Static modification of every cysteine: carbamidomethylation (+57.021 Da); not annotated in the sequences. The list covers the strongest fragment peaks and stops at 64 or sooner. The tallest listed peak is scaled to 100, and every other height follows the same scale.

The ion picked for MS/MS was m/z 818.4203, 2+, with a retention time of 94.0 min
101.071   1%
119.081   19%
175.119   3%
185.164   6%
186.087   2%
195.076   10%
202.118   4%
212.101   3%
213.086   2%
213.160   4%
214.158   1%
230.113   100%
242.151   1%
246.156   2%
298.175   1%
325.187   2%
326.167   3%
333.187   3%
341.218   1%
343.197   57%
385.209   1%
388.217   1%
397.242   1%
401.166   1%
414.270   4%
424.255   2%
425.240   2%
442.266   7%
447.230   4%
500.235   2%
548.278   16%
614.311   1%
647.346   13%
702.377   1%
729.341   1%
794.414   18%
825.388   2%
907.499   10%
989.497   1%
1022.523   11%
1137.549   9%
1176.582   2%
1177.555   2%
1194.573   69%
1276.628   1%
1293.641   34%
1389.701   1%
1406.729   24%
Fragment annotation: y1 = 175.12; y2 = 246.16; y3 = 333.19; y4 = 447.23; y5 = 548.28; y6 = 647.35; y7 = 794.41; y8 = 907.50; y9 = 1022.52; y10 = 1137.55; y11 = 1194.57; y12 = 1293.64; y13 = 1406.73; b2 = 230.11; b3 = 343.20; b4 = 442.27; b6 = 614.31; b7 = 729.34; b9 = 989.50; y11-NH3 = 1177.56; y13-NH3 = 1389.70; b2-H2O = 212.10; b2-NH3 = 213.09; b3-H2O = 325.19; b3-NH3 = 326.17; b4-H2O = 424.26; b4-NH3 = 425.24; a2 = 202.12; a4 = 414.27; int. LV-CO = 185.16; int. LV = 213.16; int. QL = 242.15; int. QLV = 341.22; int. LVGD = 385.21; int. GDDL = 401.17; imm(Q) = 101.07
ID: TQLVGDDLFVTNSAR, 99%
Molecular formula: C70H114N20O25
Backbone bonds with an ion: 13 of 14
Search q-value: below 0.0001
Observed mass: 1634.826 Da

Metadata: Cleaved with trypsin. Recorded with HCD fragmentation (instrument: Orbitrap Exploris 480).